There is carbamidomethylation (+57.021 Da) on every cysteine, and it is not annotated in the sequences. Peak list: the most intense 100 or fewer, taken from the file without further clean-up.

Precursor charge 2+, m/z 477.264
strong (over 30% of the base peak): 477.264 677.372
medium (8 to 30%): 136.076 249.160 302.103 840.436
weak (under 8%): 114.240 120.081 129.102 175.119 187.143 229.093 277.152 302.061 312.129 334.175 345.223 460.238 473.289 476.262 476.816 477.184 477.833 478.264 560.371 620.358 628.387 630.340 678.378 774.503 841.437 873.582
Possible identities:
* IYGFQGLR | confident, 99%
Explained intensity: 82%
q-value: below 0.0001
Taxon: Liquorilactobacillus hordei
Neutral mass: 952.513 Da
Residues whose order the peaks leave open: G6-L7
Identified fragments: 477.264 is p²⁺, 677.372 is y_6, 249.160 is a_2, 136.076 is immonium Y, 840.436 is y_7, 678.378 is y_6 isotope, 175.119 is y_1, 841.437 is y_7 isotope, 120.081 is immonium F, 277.152 is b_2, 345.223 is y_3, 620.358 is y_5, 473.289 is y_4, 334.175 is b_3

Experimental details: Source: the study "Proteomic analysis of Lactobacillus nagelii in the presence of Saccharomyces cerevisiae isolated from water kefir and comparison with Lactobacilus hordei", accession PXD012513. Label-free proteomics of water kefir lactic acid bacteria (Lactobacillus nagelii and Lactobacillus hordei) grown alone or in co-culture with Saccharomyces cerevisiae, to predict metabolic exchange between bacteria and yeast. Cultures were grown in water kefir medium for 10 h in triplicate; this dataset holds a single-culture L. hordei run. Conditions of this sample: organism: Liquorilactobacillus hordei; strain: TMW 1.1822; material: whole culture cells; treatment: none (single culture); time: 10 hour; medium: water kefir medium. Protein digestion was performed with trypsin. Fragment spectra were generated by HCD and measured on Q Exactive HF.